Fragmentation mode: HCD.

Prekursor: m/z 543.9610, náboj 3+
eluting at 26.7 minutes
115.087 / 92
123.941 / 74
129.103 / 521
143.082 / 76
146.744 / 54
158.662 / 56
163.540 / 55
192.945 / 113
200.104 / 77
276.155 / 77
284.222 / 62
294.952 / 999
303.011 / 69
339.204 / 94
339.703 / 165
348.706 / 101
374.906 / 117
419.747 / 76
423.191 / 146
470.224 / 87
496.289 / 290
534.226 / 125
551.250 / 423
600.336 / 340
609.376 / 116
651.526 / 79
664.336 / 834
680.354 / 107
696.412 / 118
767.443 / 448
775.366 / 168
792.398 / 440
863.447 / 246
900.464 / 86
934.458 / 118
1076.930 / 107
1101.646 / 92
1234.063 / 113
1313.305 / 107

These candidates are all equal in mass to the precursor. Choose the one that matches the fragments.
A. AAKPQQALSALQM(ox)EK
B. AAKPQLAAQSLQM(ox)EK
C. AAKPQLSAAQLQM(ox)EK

Selected: C, AAKPQLSAAQLQM(ox)EK.

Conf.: 99%
Ion assignments: 664.336: y5; 129.103: y1-H2O; 767.443: b8; 792.398: y6; 551.250: y4; 600.336: y5-CH4SO; 496.289: b5; 775.366: y6-NH3; 339.703: b7-H2O++; 423.191: y3; 534.226: y4-NH3; 696.412: b7; 934.458: y8; 609.376: b6; 680.354: y12++; 348.706: b7++; 339.204: internal PQL; 115.087: a2; 276.155: y2; 200.104: internal AQ; 419.747: b9++; 143.082: b2